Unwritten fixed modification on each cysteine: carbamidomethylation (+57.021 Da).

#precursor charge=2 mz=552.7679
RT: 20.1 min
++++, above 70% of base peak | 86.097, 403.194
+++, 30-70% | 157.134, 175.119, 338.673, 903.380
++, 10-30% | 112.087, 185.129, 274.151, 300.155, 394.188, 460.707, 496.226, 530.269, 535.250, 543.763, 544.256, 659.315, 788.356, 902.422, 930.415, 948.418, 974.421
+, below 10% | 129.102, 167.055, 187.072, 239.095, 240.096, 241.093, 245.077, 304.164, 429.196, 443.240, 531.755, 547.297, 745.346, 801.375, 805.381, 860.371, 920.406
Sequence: LADEESRER
Est. probability: 0.99
Mods: none
Precursor mass error: +0.5 ppm
Explained intensity: 92%
Bonds covered: 7 of 8
Precursor neutral mass: 1103.521 Da
Order not fixed by the main ion series: S6-R7
Fragment annotation: y1+ +R 175.119, y2+ +E 304.164, y4+ +SR 547.297, y4++ 274.151, y5++ +E 338.673, y6+ +E 805.381, y6++ 403.194, y7+ +D 920.406, y7++ 460.707, y8++ +A 496.226, b2+ +LA 185.129, b3+ +D 300.155, b4+ +E 429.196, b7+ +ESR 801.375, b8+ +E 930.415, y3-NH3+ 443.240, y4-NH3+ 530.269, y5-NH3+ 659.315, y6-NH3+ 788.356, y6-H2O++ 394.188, y7-NH3+ 903.380, y8-NH3+ 974.421, a2+ 157.134, a8+ 902.422, parent-H2O++ 543.763, parent-NH3++ 544.256, int. AD 187.072, int. DE 245.077, imm(L/I) 86.097, imm(R-NH3) 112.087

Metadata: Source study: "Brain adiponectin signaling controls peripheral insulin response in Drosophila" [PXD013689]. The sample derives from Drosophila melanogaster. Conditions of this sample: material: whole larvae lysate; extract: anti-Myc immunoprecipitation. For digestion, trypsin was used. Mass spectrometer used: Q Exactive.